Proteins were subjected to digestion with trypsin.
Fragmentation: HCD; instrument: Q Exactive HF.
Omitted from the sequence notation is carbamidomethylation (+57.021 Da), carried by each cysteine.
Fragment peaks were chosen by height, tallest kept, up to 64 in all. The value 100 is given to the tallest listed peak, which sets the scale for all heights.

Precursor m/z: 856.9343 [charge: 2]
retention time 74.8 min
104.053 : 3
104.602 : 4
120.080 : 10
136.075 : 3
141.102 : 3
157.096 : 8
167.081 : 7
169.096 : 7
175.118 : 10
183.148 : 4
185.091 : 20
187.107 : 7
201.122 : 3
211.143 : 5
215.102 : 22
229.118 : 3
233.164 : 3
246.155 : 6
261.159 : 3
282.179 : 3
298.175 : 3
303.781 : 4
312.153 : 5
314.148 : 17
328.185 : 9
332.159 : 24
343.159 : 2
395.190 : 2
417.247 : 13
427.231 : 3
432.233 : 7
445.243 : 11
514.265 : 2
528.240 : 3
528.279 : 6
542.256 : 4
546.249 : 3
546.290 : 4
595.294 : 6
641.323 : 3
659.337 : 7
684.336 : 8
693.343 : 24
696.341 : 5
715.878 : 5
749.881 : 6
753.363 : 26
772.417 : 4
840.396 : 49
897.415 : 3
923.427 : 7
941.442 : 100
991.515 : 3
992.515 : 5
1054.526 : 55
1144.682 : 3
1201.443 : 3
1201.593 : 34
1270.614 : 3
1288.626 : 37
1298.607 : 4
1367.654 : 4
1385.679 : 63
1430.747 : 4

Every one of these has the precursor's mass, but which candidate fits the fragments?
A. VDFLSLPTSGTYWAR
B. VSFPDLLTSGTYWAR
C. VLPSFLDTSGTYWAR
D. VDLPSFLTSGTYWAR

VDLPSFLTSGTYWAR (D). Matched b and y ions: 11 for A, 13 for B, 9 for C and 18 for D.

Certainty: near certain
Fragment ions: imm(F) = 120.080, imm(Y) = 136.075, PS-CO internal = 157.096, PS-H2O internal = 167.081, y1 = 175.118, LP-CO internal = 183.148, PS internal = 185.091, a2 = 187.107, DL-CO internal = 201.122, LP internal = 211.143, b2 = 215.102, DL internal = 229.118, FL-CO internal = 233.164, y2 = 246.155, FL internal = 261.159, LPS internal = 298.175, PSF-H2O internal = 314.148, b3 = 328.185, PSF internal = 332.159, y3 = 432.233, LPSF internal = 445.243, PSFLT internal = 546.290, y4 = 595.294, b6-H2O = 641.323, b6 = 659.337, y12-H2O++ = 684.336, y12++ = 693.343, y5 = 696.341, y13++ = 749.881, y6 = 753.363, b7 = 772.417, y7 = 840.396, y8-H2O = 923.427, y8 = 941.442, y9 = 1054.526, y10 = 1201.593, y11-H2O = 1270.614, y11 = 1288.626, y12 = 1385.679